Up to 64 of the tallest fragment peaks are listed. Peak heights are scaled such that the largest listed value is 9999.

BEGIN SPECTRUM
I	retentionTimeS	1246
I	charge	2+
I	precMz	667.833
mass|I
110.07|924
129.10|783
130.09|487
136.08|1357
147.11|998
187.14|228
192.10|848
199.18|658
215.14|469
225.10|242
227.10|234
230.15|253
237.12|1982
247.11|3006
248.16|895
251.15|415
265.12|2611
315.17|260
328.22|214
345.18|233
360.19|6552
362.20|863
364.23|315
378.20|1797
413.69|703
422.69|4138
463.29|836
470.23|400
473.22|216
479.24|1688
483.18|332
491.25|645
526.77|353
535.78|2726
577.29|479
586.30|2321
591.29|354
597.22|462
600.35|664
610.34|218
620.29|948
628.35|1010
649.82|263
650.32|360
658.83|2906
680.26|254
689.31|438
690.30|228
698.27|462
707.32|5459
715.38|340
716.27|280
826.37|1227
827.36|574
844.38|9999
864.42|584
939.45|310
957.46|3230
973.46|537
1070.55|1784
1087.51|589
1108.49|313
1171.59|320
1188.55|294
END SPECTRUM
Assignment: YTLIHSEENTK (secure)
Formula: C58H91N15O21
Calculated mass: 1333.6514 Da
Backbone bonds with an ion: 10 of 10
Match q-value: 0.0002
Measured neutral mass: 1333.651 Da
Ions assigned:
  110.07 Imm-H
  129.10 y1-H2O
  130.09 y1-NH3
  136.08 Imm-Y
  147.11 y1
  187.14 internal TL-CO
  215.14 internal TL
  225.10 internal HS
  230.15 y2-H2O
  237.12 a2
  247.11 b2-H2O
  248.16 y2
  251.15 internal IH
  265.12 b2
  328.22 internal TLI
  345.18 y3-NH3
  360.19 b3-H2O
  362.20 y3
  364.23 internal LIH
  378.20 b3
  413.69 y7-H2O²⁺
  422.69 y7²⁺
  470.23 y8-H2O²⁺
  479.24 y8²⁺
  483.18 internal HSEE
  491.25 y4
  526.77 y9-H2O²⁺
  535.78 y9²⁺
  577.29 y10-H2O²⁺
  586.30 y10²⁺
  600.35 a5
  610.34 b5-H2O
  620.29 y5
  628.35 b5
  658.83 p-H2O²⁺
  689.31 y6-H2O
  707.32 y6
  715.38 b6
  826.37 y7-H2O
  827.36 y7-NH3
  844.38 y7
  939.45 y8-H2O
  957.46 y8
  973.46 b8
  1070.55 y9
  1087.51 b9
  1171.59 y10
  1188.55 b10

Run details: Conditions of this sample: run type: standard; material: synthetic tryptic peptide pool. Acquisition details: instrument Orbitrap Fusion ETD, fragmentation HCD. Sample: chemically synthesised peptides.